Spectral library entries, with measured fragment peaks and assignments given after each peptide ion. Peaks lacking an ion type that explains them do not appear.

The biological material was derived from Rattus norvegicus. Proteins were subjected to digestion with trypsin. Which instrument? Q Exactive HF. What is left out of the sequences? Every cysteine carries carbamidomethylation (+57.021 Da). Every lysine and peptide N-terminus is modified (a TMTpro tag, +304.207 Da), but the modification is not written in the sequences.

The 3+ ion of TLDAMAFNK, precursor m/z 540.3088
* (120.081,54%) [imm. F]
* (175.090,2%) [int(AM-CO)]
* (191.118,7%) [int(AF-CO)]
* (203.085,2%) [int(AM)]
* (219.113,2%) [int(AF)]
* (262.119,2%) [int(FN)]
* (305.215,10%) [tag ion]
* (406.262,7%) [b1]
* (451.320,27%) [y1]
* (501.334,2%) [b2-H2O]
* (519.346,5%) [b2]
* (548.337,8%) [y2-NH3]
* (565.363,37%) [y2]
* (634.373,60%) [b3]
* (677.416,7%) [a4]
* (695.405,3%) [y3-NH3]
* (705.411,100%) [b4]
* (712.432,17%) [y3]
* (766.446,2%) [y4-NH3]
* (783.468,7%) [y4]
* (808.456,6%) [a5]
* (818.440,1%) [b5-H2O]
* (836.451,31%) [b5]
* (879.492,2%) [a6]
* (907.488,18%) [b6]
Estimated confidence: high

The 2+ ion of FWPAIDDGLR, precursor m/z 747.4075
* (112.087,2%) [imm. R-NH3]
* (120.081,4%) [imm. F]
* (143.118,2%) [int(GL-CO)]
* (158.092,5%) [y1-NH3]
* (159.092,2%) [imm. W]
* (169.097,3%) [int(PA)]
* (171.113,2%) [int(GL)]
* (175.119,22%) [y1]
* (271.176,2%) [y2-NH3]
* (282.181,1%) [int(PAI)]
* (288.083,2%) [int(DDG)]
* (288.203,1%) [y2]
* (305.215,8%) [tag ion]
* (328.198,3%) [y3-NH3]
* (345.225,82%) [y3]
* (397.208,4%) [int(PAID)]
* (424.288,12%) [a1]
* (443.225,3%) [y4-NH3]
* (452.283,37%) [b1]
* (460.252,39%) [y4]
* (512.235,4%) [int(PAIDD)]
* (558.252,3%) [y5-NH3]
* (569.257,2%) [int(PAIDDG)]
* (575.279,4%) [y5]
* (610.367,11%) [a2]
* (638.363,25%) [b2]
* (688.363,2%) [y6]
* (735.417,2%) [b3]
* (738.403,2%) [precursor-H2O++]
* (759.399,4%) [y7]
* (778.458,2%) [a4]
* (806.452,12%) [b4]
* (839.426,7%) [y8-NH3]
* (856.452,39%) [y8]
* (891.543,2%) [a5]
* (919.537,3%) [b5]
* (1024.522,2%) [y9-H2O]
* (1025.506,3%) [y9-NH3]
* (1034.564,7%) [b6]
* (1042.532,23%) [y9]
* (1149.591,10%) [b7]
* (1206.612,4%) [b8]
* (1493.807,100%) [precursor]
Estimated confidence: high

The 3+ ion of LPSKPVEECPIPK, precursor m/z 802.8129
* (305.215,15%) [tag ion]
* (371.175,2%) [int(CPI)]
* (390.304,12%) [a1]
* (418.299,39%) [b1]
* (451.320,9%) [y1]
* (548.373,100%) [y2]
* (599.385,3%) [int(PSK-H2O)]
* (602.381,2%) [b3]
* (615.244,2%) [int(PVEEC)]
* (617.394,6%) [int(PSK)]
* (661.457,3%) [y3]
* (758.510,19%) [y4]
* (813.516,3%) [int(PSKPV)]
* (918.534,8%) [y5]
* (942.558,4%) [int(PSKPVE)]
* (1006.691,5%) [a4]
* (1034.686,23%) [b4]
* (1047.585,4%) [y6]
* (1176.628,4%) [y7]
* (1202.813,3%) [a6]
* (1230.808,10%) [b6]
* (1331.856,2%) [a7]
* (1359.850,11%) [b7]
* (1372.749,12%) [y9]
* (1460.895,3%) [a8]
* (1488.894,14%) [b8]
* (1620.928,12%) [a9]
* (1648.923,30%) [b9]
* (1745.973,3%) [b10]
* (1805.050,2%) [y10]
* (1831.068,6%) [a11]
* (1859.059,16%) [b11]
* (1989.134,27%) [y12]
* (2406.426,35%) [precursor]
Estimated confidence: high

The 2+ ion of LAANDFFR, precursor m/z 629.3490
* (120.081,36%) [imm. F]
* (158.092,7%) [y1-NH3]
* (175.119,31%) [y1]
* (305.161,9%) [y2-NH3]
* (305.214,33%) [tag ion]
* (322.188,5%) [y2]
* (390.304,19%) [a1]
* (418.298,67%) [b1]
* (452.229,6%) [y3-NH3]
* (469.256,68%) [y3]
* (489.335,14%) [b2]
* (560.371,11%) [b3]
* (584.281,5%) [y4]
* (657.389,14%) [b4-NH3]
* (674.418,7%) [b4]
* (681.299,4%) [y5-NH3]
* (769.363,7%) [y6]
* (789.443,47%) [b5]
* (840.400,17%) [y7]
* (936.508,13%) [b6]
* (1257.691,100%) [precursor]
Estimated confidence: high

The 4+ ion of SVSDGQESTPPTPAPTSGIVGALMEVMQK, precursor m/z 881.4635
* (228.135,10%) [int(VGA)]
* (242.151,5%) [int(GAL)]
* (296.161,9%) [int(TPP)]
* (305.215,14%) [tag ion]
* (392.246,8%) [b1]
* (451.321,100%) [y1]
* (464.251,10%) [int(PPTPA)]
* (491.316,19%) [b2]
* (562.352,11%) [y2-NH3]
* (578.347,16%) [b3]
* (579.379,36%) [y2]
* (693.375,16%) [b4]
* (710.420,51%) [y3]
* (750.396,12%) [b5]
* (809.489,17%) [y4]
* (850.464,6%) [a6]
* (878.451,14%) [b6]
* (938.532,16%) [y5]
* (1007.495,12%) [b7]
* (1069.572,12%) [y6]
* (1076.510,7%) [b8-H2O]
* (1094.528,9%) [b8]
* (1167.583,7%) [a9]
* (1177.568,29%) [b9-H2O]
* (1195.577,44%) [b9]
* (1310.719,9%) [y9]
* (1409.791,7%) [y10]
* (2231.228,6%) [y19]
Estimated confidence: high

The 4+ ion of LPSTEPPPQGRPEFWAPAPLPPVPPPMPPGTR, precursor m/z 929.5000
* (120.081,3%) [imm. F]
* (141.102,2%) [int(AP-CO)]
* (159.092,2%) [imm. W]
* (167.118,4%) [int(PP-CO)]
* (169.097,4%) [int(AP)]
* (169.134,2%) [int(PV-CO)]
* (175.119,2%) [y1]
* (183.149,5%) [int(PL-CO)]
* (195.113,7%) [int(PP)]
* (197.128,1%) [int(PV)]
* (211.144,2%) [int(PL)]
* (266.150,3%) [int(PAP)]
* (294.181,16%) [int(PPV)]
* (305.215,5%) [tag ion]
* (379.234,2%) [int(PAPL)]
* (390.304,6%) [a1]
* (391.234,2%) [int(PPVP)]
* (418.299,34%) [b1]
* (423.206,2%) [int(PPPM)]
* (510.267,2%) [y5-NH3]
* (527.294,12%) [y5]
* (602.383,2%) [b3]
* (658.334,1%) [y6]
* (685.421,2%) [b4-H2O]
* (703.432,3%) [b4]
* (755.387,21%) [y7]
* (804.480,2%) [a5]
* (814.465,3%) [b5-H2O]
* (832.474,27%) [b5]
* (835.413,2%) [y8-NH3]
* (852.440,38%) [y8]
* (932.466,3%) [y9-NH3]
* (949.493,100%) [y9]
* (1039.047,1%) [b16-H2O++]
* (1145.615,23%) [y11]
* (1242.667,90%) [y12]
* (1355.755,1%) [y13]
* (1452.806,3%) [y14]
* (1464.815,2%) [b11]
* (1690.910,2%) [b13]
* (1837.978,6%) [b14]
* (2095.097,45%) [b16]
* (2245.180,2%) [b18-H2O]
Estimated confidence: high